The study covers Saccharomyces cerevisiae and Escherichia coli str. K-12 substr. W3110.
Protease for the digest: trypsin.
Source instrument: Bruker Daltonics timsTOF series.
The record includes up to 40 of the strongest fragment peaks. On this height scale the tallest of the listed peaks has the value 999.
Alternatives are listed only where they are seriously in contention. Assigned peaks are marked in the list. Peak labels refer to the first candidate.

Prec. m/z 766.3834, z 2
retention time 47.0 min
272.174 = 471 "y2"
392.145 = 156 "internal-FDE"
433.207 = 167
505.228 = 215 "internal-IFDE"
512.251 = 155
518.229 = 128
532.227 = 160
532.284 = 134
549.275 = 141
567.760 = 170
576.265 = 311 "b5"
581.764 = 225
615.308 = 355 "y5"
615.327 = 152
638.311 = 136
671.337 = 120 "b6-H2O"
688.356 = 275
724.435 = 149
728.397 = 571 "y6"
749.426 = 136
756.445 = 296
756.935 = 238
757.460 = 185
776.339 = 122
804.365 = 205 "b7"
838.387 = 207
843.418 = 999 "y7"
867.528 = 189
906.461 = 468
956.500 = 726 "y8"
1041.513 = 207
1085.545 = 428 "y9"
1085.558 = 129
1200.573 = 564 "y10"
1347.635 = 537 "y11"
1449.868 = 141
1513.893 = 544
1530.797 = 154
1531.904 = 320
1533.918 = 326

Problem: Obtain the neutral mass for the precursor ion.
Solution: A neutral mass of 1530.752 Da follows from (m/z − 1.00728) × 2.

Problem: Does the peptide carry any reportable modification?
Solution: None to report.

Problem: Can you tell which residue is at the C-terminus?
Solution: Arginine [R].

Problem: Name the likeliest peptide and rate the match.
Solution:
- AIFDELDIDIDPR (almost certain)

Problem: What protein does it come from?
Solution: Galactose/methyl galactoside import ATP-binding protein MglA (mglA, Q8X5D9, Escherichia coli), residues 132 to 144.

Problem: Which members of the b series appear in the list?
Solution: b5 and b7.

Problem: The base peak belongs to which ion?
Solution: The m/z 843.418 peak is y7, meaning the last 7 residues (DIDIDPR), charge 1+.